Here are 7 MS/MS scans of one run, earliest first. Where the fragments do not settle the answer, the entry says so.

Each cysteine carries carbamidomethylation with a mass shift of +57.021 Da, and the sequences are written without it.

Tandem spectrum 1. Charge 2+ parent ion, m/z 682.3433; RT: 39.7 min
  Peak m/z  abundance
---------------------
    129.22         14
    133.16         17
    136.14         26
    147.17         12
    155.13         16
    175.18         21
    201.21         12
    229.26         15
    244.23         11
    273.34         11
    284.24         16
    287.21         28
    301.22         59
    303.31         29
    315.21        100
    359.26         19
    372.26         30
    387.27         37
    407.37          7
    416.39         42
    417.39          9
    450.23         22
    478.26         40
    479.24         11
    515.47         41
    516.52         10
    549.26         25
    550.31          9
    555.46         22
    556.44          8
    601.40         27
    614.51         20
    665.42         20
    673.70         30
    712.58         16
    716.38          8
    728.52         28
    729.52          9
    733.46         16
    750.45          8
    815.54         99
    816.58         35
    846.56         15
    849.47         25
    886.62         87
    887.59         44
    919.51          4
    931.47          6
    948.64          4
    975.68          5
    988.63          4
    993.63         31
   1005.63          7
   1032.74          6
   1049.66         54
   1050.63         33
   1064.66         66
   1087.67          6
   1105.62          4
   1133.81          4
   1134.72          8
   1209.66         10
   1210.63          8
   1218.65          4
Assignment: (+26.02)-AGCYASNVVIQR
How sure: probable, 90%
Calculated monoisotopic mass: 1362.6714 Da | Intensity explained: 64%
Explained peaks:
Y immonium	136.14
b2	155.13
y1	175.18
a3	287.21
y2	303.31
b3	315.21
y3	416.39
y3 isotope	417.39
a4	450.23
b4	478.26
b4 isotope	479.24
y4	515.47
y4 isotope	516.52
b5	549.26
b5 isotope	550.31
y5	614.51
precursor-H2O^2	673.70
y6	728.52
y6 isotope	729.52
b7	750.45
y7	815.54
y7 isotope	816.58
b8	849.47
y8	886.62
y8 isotope	887.59
b9-NH3	931.47
b9	948.64
y9-NH3	1032.74
y9	1049.66
y9 isotope	1050.63
y10	1209.66
y10 isotope	1210.63

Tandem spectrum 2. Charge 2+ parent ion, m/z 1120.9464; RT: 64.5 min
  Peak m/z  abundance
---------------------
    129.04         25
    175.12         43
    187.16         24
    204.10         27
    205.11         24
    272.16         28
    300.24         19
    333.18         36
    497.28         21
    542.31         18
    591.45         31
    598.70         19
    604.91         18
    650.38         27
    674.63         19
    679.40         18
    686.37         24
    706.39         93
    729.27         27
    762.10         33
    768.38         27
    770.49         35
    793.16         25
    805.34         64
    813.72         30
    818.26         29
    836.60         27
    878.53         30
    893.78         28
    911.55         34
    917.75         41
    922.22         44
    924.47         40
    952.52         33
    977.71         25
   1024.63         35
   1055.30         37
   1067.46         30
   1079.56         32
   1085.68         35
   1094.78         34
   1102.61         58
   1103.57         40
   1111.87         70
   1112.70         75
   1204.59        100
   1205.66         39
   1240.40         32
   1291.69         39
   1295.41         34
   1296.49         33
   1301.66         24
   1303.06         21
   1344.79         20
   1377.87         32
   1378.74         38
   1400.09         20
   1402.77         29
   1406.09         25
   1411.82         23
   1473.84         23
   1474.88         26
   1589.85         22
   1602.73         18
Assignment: CGDFCQATYDAFVN(+0.98)DQNSK
How sure: probable, 85%
Close rivals: CGDFCQATYDAFVNDQN(+0.98)SK [unlikely, 5%]
Calculated monoisotopic mass: 2239.8786 Da | Intensity explained: 21%
Explained peaks (first sequence):
b3	333.18
y5	591.45
y6	706.39
b6	768.38
y7	805.34
y8	952.52
precursor-H2O^2	1111.87
y11	1301.66
y12	1402.77
y13	1473.84
y13 isotope	1474.88

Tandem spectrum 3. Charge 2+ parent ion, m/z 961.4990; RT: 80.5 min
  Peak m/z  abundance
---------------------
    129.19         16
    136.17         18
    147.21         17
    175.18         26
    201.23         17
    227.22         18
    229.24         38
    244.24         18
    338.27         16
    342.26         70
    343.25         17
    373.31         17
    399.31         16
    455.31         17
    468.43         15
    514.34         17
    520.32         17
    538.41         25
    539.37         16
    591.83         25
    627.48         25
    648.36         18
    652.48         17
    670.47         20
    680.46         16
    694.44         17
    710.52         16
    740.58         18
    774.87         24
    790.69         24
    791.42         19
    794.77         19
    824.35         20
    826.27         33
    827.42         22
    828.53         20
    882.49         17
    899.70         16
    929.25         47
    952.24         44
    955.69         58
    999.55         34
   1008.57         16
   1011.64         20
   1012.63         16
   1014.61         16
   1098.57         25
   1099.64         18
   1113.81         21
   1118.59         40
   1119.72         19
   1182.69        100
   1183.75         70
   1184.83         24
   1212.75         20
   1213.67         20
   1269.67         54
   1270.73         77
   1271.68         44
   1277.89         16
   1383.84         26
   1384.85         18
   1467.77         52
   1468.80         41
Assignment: VELIN(+0.98)GLPADM(+15.99)TITVYR
How sure: confident, 98%
Calculated monoisotopic mass: 1920.9867 Da | Intensity explained: 39%
Explained peaks:
Y immonium	136.17
y1	175.18
a2	201.23
b2	229.24
y2	338.27
b3	342.26
b4	455.31
y4-H2O	520.32
y4	538.41
y10^2	591.83
b6	627.48
y11^2	648.36
b7	740.58
y7-NH3	882.49
precursor-H2O^2	952.24
y8	1014.61
y10	1182.69
y10 isotope	1183.75
y13	1467.77
y13 isotope	1468.80

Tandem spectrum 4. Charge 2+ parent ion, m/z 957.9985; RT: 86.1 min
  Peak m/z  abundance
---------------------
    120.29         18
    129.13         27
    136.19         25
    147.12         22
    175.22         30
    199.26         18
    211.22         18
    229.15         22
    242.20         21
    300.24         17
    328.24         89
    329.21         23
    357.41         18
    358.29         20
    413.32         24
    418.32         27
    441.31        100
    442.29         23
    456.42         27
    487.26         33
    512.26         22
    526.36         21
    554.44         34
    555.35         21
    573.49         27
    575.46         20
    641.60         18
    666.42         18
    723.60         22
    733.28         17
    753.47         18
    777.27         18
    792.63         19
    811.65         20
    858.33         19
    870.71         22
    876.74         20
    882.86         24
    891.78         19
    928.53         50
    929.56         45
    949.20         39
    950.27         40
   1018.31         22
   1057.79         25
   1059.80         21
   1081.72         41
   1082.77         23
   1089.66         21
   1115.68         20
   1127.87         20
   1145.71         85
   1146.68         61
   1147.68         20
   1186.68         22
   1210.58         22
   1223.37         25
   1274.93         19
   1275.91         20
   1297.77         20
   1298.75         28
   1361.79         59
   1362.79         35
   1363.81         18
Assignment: (+42.01)-ADVLISEPM(+15.99)GTLLVNER
How sure: likely, 80%
Close rivals: (+42.01)-ADVLISEP(+15.99)MGTLLVNER [unlikely, 5%]
Explained peaks (first sequence):
y1	175.22
b2-H2O	211.22
b2	229.15
a3	300.24
b3	328.24
a4	413.32
y3	418.32
b4	441.31
b4 isotope	442.29
a5	526.36
b5	554.44
y10^2	573.49
b6	641.60
precursor-H2O^2	949.20
y10	1145.71
y10 isotope	1146.68
y12	1361.79
y12 isotope	1362.79

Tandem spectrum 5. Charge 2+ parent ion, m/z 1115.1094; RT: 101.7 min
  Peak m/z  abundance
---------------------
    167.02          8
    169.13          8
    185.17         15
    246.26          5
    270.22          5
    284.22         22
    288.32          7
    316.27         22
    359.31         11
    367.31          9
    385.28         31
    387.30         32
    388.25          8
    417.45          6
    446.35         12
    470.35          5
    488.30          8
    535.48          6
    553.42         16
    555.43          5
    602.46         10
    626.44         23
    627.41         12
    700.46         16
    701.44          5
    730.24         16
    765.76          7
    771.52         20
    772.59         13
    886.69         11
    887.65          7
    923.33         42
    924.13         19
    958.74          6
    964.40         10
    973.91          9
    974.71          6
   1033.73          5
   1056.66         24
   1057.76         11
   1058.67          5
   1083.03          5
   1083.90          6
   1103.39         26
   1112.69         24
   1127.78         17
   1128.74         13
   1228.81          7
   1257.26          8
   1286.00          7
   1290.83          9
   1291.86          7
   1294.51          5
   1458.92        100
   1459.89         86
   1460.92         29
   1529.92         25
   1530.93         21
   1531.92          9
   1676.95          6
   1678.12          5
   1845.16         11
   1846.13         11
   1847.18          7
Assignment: (+42.01)-AAVTPAFAPAYAGINGLGVSLAR
How sure: probable, 85%
Calculated monoisotopic mass: 2228.1954 Da | Intensity explained: 67%
Explained peaks:
b2-H2O	167.02
b2	185.17
y2	246.26
b3	284.22
y3	359.31
b4-H2O	367.31
b4	385.28
y4	446.35
b6-H2O	535.48
b6	553.42
y12-H2O^2	555.43
y6	602.46
b7	700.46
b7 isotope	701.44
y15^2	730.24
y16^2	765.76
b8	771.52
y8	772.59
y9	886.69
y9 isotope	887.65
y19^2	923.33
y20^2	973.91
y11	1056.66
y11 isotope	1057.76
y12	1127.78
y12 isotope	1128.74
y13	1290.83
y13 isotope	1291.86
y15	1458.92
y15 isotope	1459.89
y16	1529.92
y16 isotope	1530.93
y17	1676.95
y17 isotope	1678.12
y19	1845.16
y19 isotope	1846.13

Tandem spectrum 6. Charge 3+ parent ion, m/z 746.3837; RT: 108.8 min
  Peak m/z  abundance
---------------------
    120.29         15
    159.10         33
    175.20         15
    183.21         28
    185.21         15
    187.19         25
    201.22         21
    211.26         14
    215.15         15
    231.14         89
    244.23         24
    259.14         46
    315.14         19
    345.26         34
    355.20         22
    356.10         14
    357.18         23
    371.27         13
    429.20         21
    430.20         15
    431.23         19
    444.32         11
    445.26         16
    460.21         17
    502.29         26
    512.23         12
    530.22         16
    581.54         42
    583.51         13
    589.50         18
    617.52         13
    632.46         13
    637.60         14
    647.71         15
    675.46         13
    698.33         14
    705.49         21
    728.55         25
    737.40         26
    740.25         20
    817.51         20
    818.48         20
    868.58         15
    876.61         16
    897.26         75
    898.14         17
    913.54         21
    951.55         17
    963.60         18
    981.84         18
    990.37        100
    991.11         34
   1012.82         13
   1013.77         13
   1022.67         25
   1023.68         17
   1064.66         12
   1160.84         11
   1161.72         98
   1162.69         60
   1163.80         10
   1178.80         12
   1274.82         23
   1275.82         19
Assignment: (+26.02)-TMWGFSQVLPIDTFKDPTK
How sure: probable, 85%
Calculated monoisotopic mass: 2236.1238 Da | Intensity explained: 50% | Protein's organism: Arabidopsis thaliana
Explained peaks:
F immonium	120.29
W immonium	159.10
a2	231.14
b2	259.14
y3	345.26
b3	445.26
y4	460.21
b4	502.29
y10^2	581.54
y7-H2O	818.48
y15^2	868.58
y16^2	897.26
y8	951.55
b8	963.60
y17^2	990.37
y9	1064.66
y10	1161.72
y10 isotope	1162.69
y11	1274.82
y11 isotope	1275.82

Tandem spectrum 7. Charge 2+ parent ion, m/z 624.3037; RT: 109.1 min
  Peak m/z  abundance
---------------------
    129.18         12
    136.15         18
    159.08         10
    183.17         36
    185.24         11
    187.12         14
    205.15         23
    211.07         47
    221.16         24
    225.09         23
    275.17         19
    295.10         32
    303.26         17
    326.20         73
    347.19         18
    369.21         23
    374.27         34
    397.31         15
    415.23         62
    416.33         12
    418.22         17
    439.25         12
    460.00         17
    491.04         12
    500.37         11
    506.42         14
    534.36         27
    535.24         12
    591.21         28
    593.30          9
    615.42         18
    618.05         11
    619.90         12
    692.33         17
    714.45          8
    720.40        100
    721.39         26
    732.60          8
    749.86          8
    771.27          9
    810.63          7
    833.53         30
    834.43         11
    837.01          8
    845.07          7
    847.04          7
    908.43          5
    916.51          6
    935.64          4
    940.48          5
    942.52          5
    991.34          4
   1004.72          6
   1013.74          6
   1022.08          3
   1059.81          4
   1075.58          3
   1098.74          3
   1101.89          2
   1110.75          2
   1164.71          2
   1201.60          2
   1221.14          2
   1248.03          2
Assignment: (+26.02)-IYACGELPLDA
How sure: probable, 90%
Calculated monoisotopic mass: 1246.5904 Da | Intensity explained: 48%
Explained peaks:
Y immonium	136.15
y2-H2O	187.12
y2	205.15
a2	275.17
b2	303.26
b3	374.27
y4-H2O	397.31
y4	415.23
y4 isotope	416.33
b4	534.36
b4 isotope	535.24
b5	591.21
precursor-H2O^2	615.42
a6	692.33
y7	714.45
b6	720.40
b6 isotope	721.39
b7	833.53
b7 isotope	834.43

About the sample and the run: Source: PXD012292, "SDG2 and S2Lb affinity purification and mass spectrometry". Sample: Arabidopsis thaliana. Affinity purification-mass spectrometry was used to identify proteins interacting with the Arabidopsis histone H3K4 methyltransferase SDG2 and the COMPASS-like subunit S2Lb. Immunoprecipitates from myc-SDG2 and S2Lb-GFP expressing seedlings were compared with wild-type seedling controls across biological replicates. Experimental condition: material: seedlings; time: 10 days old. Proteins were cut into peptides with trypsin. The mass spectrometer used for acquisition was Orbitrap Fusion. MS2 resolution: low (0.5 m/z tolerance).